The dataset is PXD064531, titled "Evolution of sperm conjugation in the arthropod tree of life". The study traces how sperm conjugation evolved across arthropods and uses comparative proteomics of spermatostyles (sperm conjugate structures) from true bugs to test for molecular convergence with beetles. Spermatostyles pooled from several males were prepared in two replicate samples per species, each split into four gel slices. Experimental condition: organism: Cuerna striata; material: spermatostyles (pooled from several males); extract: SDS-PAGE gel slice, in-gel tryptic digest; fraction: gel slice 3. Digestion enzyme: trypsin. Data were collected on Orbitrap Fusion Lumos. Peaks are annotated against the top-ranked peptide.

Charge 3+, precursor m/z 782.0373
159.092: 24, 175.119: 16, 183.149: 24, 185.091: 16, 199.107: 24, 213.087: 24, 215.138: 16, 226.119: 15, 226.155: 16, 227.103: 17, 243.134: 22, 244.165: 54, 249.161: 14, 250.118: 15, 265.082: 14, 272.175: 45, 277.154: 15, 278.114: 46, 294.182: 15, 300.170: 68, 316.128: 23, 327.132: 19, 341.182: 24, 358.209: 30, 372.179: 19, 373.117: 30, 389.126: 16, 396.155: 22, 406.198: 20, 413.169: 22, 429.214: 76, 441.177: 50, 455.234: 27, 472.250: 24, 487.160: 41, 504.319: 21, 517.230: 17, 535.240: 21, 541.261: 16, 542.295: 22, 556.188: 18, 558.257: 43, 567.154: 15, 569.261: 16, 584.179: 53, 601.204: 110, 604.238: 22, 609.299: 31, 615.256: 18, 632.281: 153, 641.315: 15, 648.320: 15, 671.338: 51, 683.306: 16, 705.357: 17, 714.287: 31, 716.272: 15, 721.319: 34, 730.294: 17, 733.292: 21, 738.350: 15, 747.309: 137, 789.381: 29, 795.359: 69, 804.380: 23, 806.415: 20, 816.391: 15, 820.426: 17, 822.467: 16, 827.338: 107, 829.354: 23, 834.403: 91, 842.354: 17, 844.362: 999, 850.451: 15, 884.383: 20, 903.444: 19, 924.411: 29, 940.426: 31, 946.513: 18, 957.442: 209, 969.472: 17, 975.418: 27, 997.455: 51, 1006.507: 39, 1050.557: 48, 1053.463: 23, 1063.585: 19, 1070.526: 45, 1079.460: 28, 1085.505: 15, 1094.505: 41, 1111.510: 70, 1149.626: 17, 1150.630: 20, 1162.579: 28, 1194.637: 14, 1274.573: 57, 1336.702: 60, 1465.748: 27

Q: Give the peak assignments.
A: {"159.092": "W immonium", "185.091": "internal PD-CO", "213.087": "internal PD", "215.138": "internal EL-CO", "226.155": "y2-H2O", "243.134": "internal EL", "244.165": "y2", "249.161": "internal YL-CO", "250.118": "internal YN-CO", "272.175": "a2", "277.154": "internal YL", "278.114": "internal YN", "300.170": "b2", "316.128": "internal WE", "327.132": "internal YY", "341.182": "y3-NH3", "358.209": "y3", "372.179": "internal ELE", "373.117": "internal PDC[Carbamidomethyl]", "389.126": "internal C[Carbamidomethyl]NN", "406.198": "internal LEY", "429.214": "b3", "441.177": "internal YYN", "472.250": "y4", "487.160": "internal PDC[Carbamidomethyl]N", "535.240": "internal ELEY", "542.295": "b4", "558.257": "internal WELE", "569.261": "internal LEYY", "601.204": "internal PDC[Carbamidomethyl]NN", "604.238": "internal YYNY", "615.256": "y5-NH3", "632.281": "y5", "671.338": "b5", "747.309": "y6", "816.391": "b6-H2O", "827.338": "y7-NH3", "834.403": "b6", "844.362": "y7", "940.426": "y8-NH3", "957.442": "y8", "969.472": "a7", "997.455": "b7", "1070.526": "y9", "1111.510": "b8", "1274.573": "b9"}

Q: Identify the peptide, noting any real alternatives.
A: IWELEYYNYLLPDC[Carbamidomethyl]NNPK (99%)

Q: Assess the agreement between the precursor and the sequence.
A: From the calculated m/z, 782.0367, an error of +0.8 ppm follows.

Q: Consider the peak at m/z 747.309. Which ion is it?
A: m/z 747.309 is y6: the last 6 residues (DCNNPK), charge 1+.